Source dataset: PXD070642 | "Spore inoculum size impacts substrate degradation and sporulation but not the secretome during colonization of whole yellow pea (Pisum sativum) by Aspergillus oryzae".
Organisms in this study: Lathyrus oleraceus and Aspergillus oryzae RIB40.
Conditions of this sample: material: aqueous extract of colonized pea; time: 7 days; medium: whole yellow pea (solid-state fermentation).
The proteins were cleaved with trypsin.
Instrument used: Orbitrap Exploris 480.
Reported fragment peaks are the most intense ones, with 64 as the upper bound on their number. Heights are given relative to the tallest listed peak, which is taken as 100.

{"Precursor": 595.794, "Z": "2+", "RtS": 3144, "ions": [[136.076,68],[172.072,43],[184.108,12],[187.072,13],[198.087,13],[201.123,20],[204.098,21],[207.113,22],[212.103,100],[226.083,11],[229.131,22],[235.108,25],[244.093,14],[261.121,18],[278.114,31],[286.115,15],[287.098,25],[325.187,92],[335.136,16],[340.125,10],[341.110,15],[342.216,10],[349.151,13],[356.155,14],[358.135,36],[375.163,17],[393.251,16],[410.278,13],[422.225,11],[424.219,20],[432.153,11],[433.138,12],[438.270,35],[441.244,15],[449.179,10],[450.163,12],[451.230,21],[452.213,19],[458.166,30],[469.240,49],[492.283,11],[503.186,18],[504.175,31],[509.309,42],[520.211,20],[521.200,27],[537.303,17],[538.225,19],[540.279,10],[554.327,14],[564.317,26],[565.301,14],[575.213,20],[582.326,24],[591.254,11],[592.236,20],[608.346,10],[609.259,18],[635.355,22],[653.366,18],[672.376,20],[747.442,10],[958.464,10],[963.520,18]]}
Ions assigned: 136.076: Y immonium | 187.072: y2-17 | 204.098: y2 | 244.093: y3-17 | 261.121: y3 | 286.115: NGN internal | 325.187: PNL internal | 335.136: YNG internal | 349.151: AYN internal | 356.155: b4 | 358.135: y4-17 | 375.163: y4 | 438.270: PNLL internal | 441.244: a5 | 449.179: YNGN internal | 451.230: b5-18 | 452.213: b5-17 | 469.240: b5 | 509.309: PNLLA internal | 521.200: y5-17 | 538.225: y5 | 554.327: a6 | 564.317: b6-18 | 565.301: b6-17 | 582.326: b6 | 592.236: y6-17 | 609.259: y6 | 635.355: b7-18 | 653.366: b7
Putative peptide: GSPNLLAYNGNA, high
Modified residues: none; Elemental formula: C51H79N15O18; Intensity explained: 51%; Bond coverage: 7 of 11; Protein's organism: Aspergillus oryzae; Observed mass: 1189.573 Da; Order not fixed by the main ion series: G1-N4, N11-A12